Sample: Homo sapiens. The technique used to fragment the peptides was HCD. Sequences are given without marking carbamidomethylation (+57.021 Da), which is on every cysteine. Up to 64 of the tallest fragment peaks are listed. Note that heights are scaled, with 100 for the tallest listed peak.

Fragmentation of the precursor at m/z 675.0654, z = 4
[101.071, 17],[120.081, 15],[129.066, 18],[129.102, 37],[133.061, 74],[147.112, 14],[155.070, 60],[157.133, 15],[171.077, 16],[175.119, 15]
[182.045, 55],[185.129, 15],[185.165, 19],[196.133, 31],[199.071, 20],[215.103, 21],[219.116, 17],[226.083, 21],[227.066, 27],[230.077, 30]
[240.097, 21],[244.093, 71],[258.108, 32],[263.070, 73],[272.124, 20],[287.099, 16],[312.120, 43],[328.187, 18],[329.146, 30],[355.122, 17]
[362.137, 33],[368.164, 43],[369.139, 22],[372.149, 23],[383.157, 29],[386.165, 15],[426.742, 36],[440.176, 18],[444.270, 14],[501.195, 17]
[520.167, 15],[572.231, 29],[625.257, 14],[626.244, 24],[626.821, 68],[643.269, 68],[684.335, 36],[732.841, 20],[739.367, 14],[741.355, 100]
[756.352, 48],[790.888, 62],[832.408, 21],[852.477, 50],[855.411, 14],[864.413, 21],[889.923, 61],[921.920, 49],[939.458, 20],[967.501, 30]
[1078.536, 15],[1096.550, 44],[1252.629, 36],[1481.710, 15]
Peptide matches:
  DQQEAALVDM[Oxidation]VNDGVEDLRCKYI	0.90
Molecular formula: C112H181N31O42S2
Calculated mass: 2696.2422 Da
Precursor mass error: -3.6 ppm
Share of listed intensity explained: 70%
Cleavages seen: 15 of 22
Protein: Glutathione S-transferase P (GSTP1, P09211)
Residues: 83-105
Species: Homo sapiens
Measured neutral mass: 2696.232 Da
Residues whose order the peaks leave open: D1-Q2, G14-V15, L18-I23
Annotation: 101.071 (imm Q) | 157.133 (internal AL-CO) | 185.129 (internal AL) | 215.103 (internal VD) | 226.083 (b2-H2O) | 227.066 (b2-NH3) | 230.077 (internal ND) | 240.097 (internal QE-H2O) | 244.093 (b2) | 258.108 (internal QE) | 263.070 (internal DM[Oxidation]) | 272.124 (internal EAA) | 287.099 (internal NDG) | 328.187 (internal LVD) | 329.146 (internal QEA) | 355.122 (b3-NH3) | 362.137 (internal VDM[Oxidation]) | 372.149 (b3) | 386.165 (internal QQE) | 426.742 (y6++) | 501.195 (b4) | 572.231 (b5) | 625.257 (b6-H2O) | 626.244 (b6-NH3) | 626.821 (y10++) | 643.269 (b6) | 684.335 (y11++) | 732.841 (y12-NH3++) | 741.355 (y12++) | 756.352 (b7) | 790.888 (y13++) | 832.408 (y14-CH4SO++) | 852.477 (y6) | 855.411 (b8) | 864.413 (y14++) | 889.923 (y15-CH4SO++) | 921.920 (y15++) | 967.501 (y7) | 1078.536 (y8-H2O) | 1096.550 (y8) | 1252.629 (y10) | 1481.710 (y12)